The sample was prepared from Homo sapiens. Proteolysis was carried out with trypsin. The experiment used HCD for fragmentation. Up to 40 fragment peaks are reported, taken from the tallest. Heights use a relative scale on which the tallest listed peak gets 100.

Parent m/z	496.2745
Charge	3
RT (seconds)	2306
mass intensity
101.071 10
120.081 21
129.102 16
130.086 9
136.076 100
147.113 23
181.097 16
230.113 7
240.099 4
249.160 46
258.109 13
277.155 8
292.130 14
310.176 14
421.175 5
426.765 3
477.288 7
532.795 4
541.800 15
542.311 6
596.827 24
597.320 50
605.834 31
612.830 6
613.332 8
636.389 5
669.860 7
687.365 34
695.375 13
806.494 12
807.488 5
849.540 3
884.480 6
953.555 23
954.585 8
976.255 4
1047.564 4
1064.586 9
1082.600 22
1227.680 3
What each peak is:
- y1 +K, 147.11
- y2 +Y, 310.18
- y5 +RGI, 636.39
- y7 +GI, 806.49
- y8 +F, 953.56
- y8^2+, 477.29
- y9 +E, 1082.60
- y9^2+, 541.80
- y10^2+ +Q, 605.83
- y11^2+ +Y, 687.37
- b2 +LY, 277.16
- y1-18, 129.10
- y1-17, 130.09
- y9-18, 1064.59
- y9-18^2+, 532.80
- y10-18^2+, 596.83
- y10-17^2+, 597.32
- a2, 249.16
- internal QE-28, 230.11
- internal QE-18, 240.10
- internal QE, 258.11
- internal YQ, 292.13
- internal YQE, 421.18
- immonium Q, 101.07
- immonium F, 120.08
- immonium Y, 136.08
Rank 1: LYQEFGIRGIYK 99%
Modifications: none | Chemical formula: C71H107N17O18 | Error: +2.5 ppm | Matched intensity: 85% | Bonds covered: 8 of 11 | Protein's organism: Homo sapiens | Neutral mass: 1485.802 Da | Stretches of unproven order: G6-I7, R8-I10